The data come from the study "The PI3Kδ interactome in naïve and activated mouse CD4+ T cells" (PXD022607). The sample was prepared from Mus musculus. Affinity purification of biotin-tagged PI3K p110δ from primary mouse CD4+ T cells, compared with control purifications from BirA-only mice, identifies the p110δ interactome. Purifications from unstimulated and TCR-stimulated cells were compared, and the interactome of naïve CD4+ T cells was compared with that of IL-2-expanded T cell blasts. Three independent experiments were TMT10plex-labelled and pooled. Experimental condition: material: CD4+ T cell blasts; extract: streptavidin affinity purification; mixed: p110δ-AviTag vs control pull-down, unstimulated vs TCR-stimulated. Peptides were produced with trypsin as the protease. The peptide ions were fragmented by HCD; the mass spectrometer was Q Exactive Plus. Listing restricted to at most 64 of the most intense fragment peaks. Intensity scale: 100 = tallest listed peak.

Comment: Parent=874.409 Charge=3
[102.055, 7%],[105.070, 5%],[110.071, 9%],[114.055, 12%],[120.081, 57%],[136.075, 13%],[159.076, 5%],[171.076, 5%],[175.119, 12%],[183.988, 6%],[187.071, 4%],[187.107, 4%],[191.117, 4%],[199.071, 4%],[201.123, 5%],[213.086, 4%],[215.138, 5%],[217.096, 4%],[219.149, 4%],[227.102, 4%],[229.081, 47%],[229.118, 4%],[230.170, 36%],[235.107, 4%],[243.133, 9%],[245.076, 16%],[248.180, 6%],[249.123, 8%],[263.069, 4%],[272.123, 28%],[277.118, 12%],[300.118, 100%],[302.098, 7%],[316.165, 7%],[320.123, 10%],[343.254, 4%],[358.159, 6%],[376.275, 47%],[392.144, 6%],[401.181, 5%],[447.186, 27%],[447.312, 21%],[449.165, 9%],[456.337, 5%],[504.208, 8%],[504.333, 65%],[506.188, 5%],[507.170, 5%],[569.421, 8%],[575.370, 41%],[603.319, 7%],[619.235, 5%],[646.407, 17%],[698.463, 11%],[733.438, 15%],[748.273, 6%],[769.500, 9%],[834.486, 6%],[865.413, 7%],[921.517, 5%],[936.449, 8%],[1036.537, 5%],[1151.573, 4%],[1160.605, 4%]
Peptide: [+42.0106]-ADAFGDELFSVFEDDSTSAAGAK[+229.1629] (0.99)
Elemental formula: C112[13C]4H170N25[15N]O43
Monoisotopic mass: 2620.2020 Da
Intensity explained: 80%
Bond coverage: 17 of 22
Measured neutral mass: 2620.205 Da
What each peak is:
b3: 300.118
y3: 504.333
immonium F: 120.081
b2: 229.081
y1: 376.275
y4: 575.370
intact tag: 230.170
a3: 272.123
b4: 447.186
y2: 447.312
y5: 646.407
int(DE): 245.076
y6: 733.438
int(FE): 277.118
b1: 114.055
int(FGD): 320.123
int(FGDE): 449.165
int(EL): 243.133
int(FE-CO): 249.123
b5: 504.208
immonium E: 102.055
int(GDE): 302.098
y7: 834.486
int(DEL): 358.159
int(FED): 392.144
b7: 748.273
y8: 921.517
int(SA): 159.076
y9: 1036.537
int(EL-CO): 215.138
int(FEDD): 507.170
b6: 619.235
int(FS): 235.107
y10: 1151.573
int(FS-H2O): 217.096
int(SV): 187.107
int(DA): 187.071